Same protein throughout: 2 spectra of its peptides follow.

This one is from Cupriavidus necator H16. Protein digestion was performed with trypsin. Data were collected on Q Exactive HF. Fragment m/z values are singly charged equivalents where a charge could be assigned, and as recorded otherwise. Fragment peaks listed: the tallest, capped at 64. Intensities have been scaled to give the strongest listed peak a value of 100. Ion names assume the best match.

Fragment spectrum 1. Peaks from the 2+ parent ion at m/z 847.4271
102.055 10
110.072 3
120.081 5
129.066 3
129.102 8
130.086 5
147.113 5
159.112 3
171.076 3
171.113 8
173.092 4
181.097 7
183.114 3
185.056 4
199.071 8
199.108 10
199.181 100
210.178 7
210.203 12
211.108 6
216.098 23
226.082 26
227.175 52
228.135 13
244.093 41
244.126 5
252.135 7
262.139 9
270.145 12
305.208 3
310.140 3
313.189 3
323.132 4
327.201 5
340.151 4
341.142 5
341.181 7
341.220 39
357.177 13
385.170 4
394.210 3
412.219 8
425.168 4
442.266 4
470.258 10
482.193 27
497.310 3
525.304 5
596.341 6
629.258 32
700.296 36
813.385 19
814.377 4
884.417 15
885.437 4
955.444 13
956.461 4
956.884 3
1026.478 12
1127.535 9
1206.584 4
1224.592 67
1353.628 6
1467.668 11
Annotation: [(147.113, "y1"), (262.139, "y2"), (425.168, "y3"), (482.193, "y4"), (629.258, "y5"), (700.296, "y6"), (813.385, "y7"), (884.417, "y8"), (955.444, "y9"), (1026.478, "y10"), (1127.535, "y11"), (1224.592, "y12"), (1353.628, "y13"), (1467.668, "y14"), (227.175, "b2"), (341.220, "b3"), (470.258, "b4"), (129.102, "y1-H2O"), (130.086, "y1-NH3"), (244.126, "y2-H2O"), (1206.584, "y12-H2O"), (199.181, "a2"), (442.266, "a4"), (171.113, "int(PT-CO)"), (173.092, "int(TA)"), (181.097, "int(PT-H2O)"), (199.108, "int(PT)"), (216.098, "int(NE-CO)"), (226.082, "int(NE-H2O)"), (228.135, "int(IN)"), (244.093, "int(NE)"), (252.135, "int(PTA-H2O)"), (270.145, "int(PTA)"), (323.132, "int(NEP-H2O)"), (327.201, "int(AAAL)"), (341.142, "int(NEP)"), (341.181, "int(PTAA)"), (357.177, "int(INE)"), (412.219, "int(PTAAA)"), (525.304, "int(PTAAAL)"), (102.055, "imm. E"), (120.081, "imm. F")]
Match: IINEPTAAALAFGM(+31.99)DK (confidence 90%)

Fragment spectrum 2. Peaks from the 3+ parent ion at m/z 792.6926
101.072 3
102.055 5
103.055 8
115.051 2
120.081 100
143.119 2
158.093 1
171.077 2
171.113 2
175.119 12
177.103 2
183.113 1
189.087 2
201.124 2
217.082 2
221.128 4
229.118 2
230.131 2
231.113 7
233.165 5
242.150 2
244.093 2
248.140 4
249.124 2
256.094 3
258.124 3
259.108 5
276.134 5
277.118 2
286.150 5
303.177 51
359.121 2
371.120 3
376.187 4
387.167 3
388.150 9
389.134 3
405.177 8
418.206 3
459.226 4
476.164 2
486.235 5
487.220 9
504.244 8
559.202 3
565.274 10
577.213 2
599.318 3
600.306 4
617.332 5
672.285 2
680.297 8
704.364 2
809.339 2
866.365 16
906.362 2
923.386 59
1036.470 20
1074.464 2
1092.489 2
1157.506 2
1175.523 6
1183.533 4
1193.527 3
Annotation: [(175.119, "y1"), (303.177, "y2"), (418.206, "y3"), (565.274, "y4"), (680.297, "y5"), (809.339, "y6"), (866.365, "y7"), (923.386, "y8"), (1036.470, "y9"), (1183.533, "y10"), (276.134, "b2"), (405.177, "b3"), (504.244, "b4"), (617.332, "b5"), (704.364, "b6"), (1092.489, "b10"), (1193.527, "b11"), (158.093, "y1-NH3"), (286.150, "y2-NH3"), (906.362, "y8-NH3"), (258.124, "b2-H2O"), (259.108, "b2-NH3"), (387.167, "b3-H2O"), (388.150, "b3-NH3"), (486.235, "b4-H2O"), (487.220, "b4-NH3"), (599.318, "b5-H2O"), (600.306, "b5-NH3"), (1074.464, "b10-H2O"), (1175.523, "b11-H2O"), (101.072, "a1"), (248.140, "a2"), (115.051, "int(GG)"), (143.119, "int(LG-CO)"), (171.077, "int(ST-H2O)"), (171.113, "int(LG)"), (183.113, "int(LS-H2O)"), (189.087, "int(ST)"), (201.124, "int(LS)"), (217.082, "int(TN(+0.98))"), (221.128, "int(TF-CO)"), (229.118, "int(EV)"), (231.113, "int(TF-H2O)"), (244.093, "int(DQ)"), (249.124, "int(TF)"), (277.118, "int(FE)"), (359.121, "int(GGED)"), (376.187, "int(FEV)"), (102.055, "imm. E"), (120.081, "imm. F")]
Match: QFEVLSTN(+0.98)GDTFLGGEDFDQR (confidence 95%)

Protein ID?
Chaperone protein DnaK (dnaK, Q0K757).

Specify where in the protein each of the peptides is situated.
IINEPTAAALAFGMDK (168-183), QFEVLSTNGDTFLGGEDFDQR (216-236).

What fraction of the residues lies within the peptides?
37 out of 650 residues (6%).